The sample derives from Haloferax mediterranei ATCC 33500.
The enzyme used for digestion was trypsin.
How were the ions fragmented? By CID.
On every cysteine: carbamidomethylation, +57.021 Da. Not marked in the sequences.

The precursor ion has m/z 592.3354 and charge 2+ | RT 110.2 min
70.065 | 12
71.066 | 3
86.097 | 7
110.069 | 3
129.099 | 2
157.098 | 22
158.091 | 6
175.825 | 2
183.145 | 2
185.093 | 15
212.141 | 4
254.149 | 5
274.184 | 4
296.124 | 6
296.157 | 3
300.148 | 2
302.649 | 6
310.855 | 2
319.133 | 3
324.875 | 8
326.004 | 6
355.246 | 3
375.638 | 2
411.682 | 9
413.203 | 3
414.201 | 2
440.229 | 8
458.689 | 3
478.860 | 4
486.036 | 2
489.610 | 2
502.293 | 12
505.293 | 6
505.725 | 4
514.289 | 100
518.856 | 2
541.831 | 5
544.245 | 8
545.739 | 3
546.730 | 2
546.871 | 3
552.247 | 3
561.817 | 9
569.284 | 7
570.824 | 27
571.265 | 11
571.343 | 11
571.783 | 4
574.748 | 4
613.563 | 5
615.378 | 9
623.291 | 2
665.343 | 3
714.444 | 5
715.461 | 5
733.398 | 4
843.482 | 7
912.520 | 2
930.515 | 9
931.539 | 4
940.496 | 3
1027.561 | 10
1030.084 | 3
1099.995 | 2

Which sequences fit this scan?
(carb)-LPSEVLDLVR, highly likely

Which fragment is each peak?
mz,ion
70.07,Imm-P
86.10,Imm-L/I
129.10,a1
157.10,b1
158.09,y1-NH3
254.15,b2
274.18,y2
502.29,y4
505.29,y9-H2O++
514.29,y9++
569.28,b5
615.38,y5
714.44,y6
843.48,y7
912.52,y8-H2O
930.52,y8
1027.56,y9

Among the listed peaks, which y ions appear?
y2, y4, y5, y6, y7, y8 and y9.

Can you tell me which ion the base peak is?
The peak at m/z 514.289 is the ion y9++, which here means the last 9 residues (PSEVLDLVR), charge 2+.

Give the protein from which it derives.
ABC-type iron(III) transport system,substrate-binding protein (sfuA, I3R5I9), residues 154 to 163.

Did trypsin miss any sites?
Missed cleavages: none.